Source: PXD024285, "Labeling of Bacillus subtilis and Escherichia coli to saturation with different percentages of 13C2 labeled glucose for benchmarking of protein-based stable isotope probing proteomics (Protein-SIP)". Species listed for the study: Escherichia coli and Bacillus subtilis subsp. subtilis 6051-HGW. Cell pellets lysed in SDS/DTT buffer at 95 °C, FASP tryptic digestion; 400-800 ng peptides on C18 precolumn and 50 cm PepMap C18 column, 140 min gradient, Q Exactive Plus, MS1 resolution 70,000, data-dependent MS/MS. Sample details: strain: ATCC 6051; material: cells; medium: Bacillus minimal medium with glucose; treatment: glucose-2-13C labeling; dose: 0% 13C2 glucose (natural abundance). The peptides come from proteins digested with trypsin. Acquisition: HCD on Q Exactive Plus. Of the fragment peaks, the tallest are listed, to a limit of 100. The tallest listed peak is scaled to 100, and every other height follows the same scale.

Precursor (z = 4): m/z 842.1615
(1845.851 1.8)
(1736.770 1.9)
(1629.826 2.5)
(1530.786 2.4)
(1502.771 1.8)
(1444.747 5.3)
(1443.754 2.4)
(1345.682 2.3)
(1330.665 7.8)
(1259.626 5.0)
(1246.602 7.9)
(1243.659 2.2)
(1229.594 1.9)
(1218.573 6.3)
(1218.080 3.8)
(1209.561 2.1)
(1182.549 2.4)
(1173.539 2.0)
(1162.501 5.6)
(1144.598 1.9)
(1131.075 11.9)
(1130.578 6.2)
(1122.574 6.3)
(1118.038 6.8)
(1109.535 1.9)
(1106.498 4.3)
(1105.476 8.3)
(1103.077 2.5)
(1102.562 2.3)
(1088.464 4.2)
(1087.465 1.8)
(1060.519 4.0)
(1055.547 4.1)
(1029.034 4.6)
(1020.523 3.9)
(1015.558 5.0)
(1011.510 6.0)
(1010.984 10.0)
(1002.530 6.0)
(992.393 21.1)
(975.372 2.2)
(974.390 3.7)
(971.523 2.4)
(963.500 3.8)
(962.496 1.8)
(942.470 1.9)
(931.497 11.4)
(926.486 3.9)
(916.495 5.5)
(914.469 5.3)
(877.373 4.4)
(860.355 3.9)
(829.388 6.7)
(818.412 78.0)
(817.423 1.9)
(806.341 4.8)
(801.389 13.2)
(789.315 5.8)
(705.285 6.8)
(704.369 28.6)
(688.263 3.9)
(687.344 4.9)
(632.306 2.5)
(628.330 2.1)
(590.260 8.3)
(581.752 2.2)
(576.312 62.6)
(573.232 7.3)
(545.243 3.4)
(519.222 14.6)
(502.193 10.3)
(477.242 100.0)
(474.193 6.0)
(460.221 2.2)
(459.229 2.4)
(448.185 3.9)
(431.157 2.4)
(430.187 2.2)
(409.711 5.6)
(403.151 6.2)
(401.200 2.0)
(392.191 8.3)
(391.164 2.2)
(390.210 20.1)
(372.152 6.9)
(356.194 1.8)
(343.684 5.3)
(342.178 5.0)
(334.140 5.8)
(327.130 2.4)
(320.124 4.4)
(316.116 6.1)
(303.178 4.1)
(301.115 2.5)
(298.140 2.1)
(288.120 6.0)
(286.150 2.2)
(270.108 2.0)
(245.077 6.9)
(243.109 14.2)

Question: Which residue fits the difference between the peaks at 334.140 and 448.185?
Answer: gap=114.045; residue=asparagine (N); residue mass=114.043

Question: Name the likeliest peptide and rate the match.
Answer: FADNAADTADIGFDAQLK(cam)VVDEAINQVSSQR (good)

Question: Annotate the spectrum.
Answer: y4 = 477.242 | y7 = 818.412 | y5 = 576.312 | y6 = 704.369 | b10 = 992.393 | y3 = 390.210 | b5 = 519.222 | NQ internal = 243.109 | y7-NH3 = 801.389 | y20++ = 1131.075 | y8 = 931.497 | b5-NH3 = 502.193 | b19++ = 1010.984 | b6 = 590.260 | b11 = 1105.476 | y11 = 1246.602 | b6-NH3 = 573.232 | DE internal = 245.077 | ADNA internal = 372.152 | b7 = 705.285 | b21++ = 1118.038 | y20-NH3++ = 1122.574 | b23++ isotope = 1218.573 | DEA internal = 316.116 | ADT internal = 288.120 | y9 = 1002.530 | y28+++ = 1011.510 | b3 = 334.140 | b8-NH3 = 789.315 | y7++ = 409.711 | b12 = 1162.501 | y8-NH3 = 914.469 | y13 = 1444.747 | y6-H2O++ = 343.684 | NQV internal = 342.178 | y6-NH3 = 687.344 | b8 = 806.341 | y18++ = 1029.034 | GFD internal = 320.124 | b9 = 877.373 | b11-NH3 = 1088.464 | y2 = 303.178 | b20++ = 1060.519 | b4 = 448.185 | b9-NH3 = 860.355 | y18-NH3++ = 1020.523 | b7-NH3 = 688.263 | b23++ = 1218.080 | b10-H2O = 974.390 | ADN internal = 301.115 | y14 = 1629.826 | y17++ = 971.523 | b22++ = 1182.549 | y4-H2O = 459.229 | b4-NH3 = 431.157 | y12 = 1345.682 | y19++ = 1102.562 | y4-NH3 = 460.221 | GFDA internal = 391.164 | y2-NH3 = 286.150 | b10-NH3 = 975.372 | b23-NH3++ = 1209.561 | b22-H2O++ = 1173.539 | ADT-H2O internal = 270.108 | y7-NH3++ = 401.200 | y11-NH3 = 1229.594 | b17 = 1736.770 | b21-NH3++ = 1109.535 | INQ internal = 356.194 | b11-H2O = 1087.465

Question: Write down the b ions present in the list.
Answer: b3, b4, b5, b6, b7, b8, b9, b10, b11, b12, b17, b19, b20, b21, b22 and b23.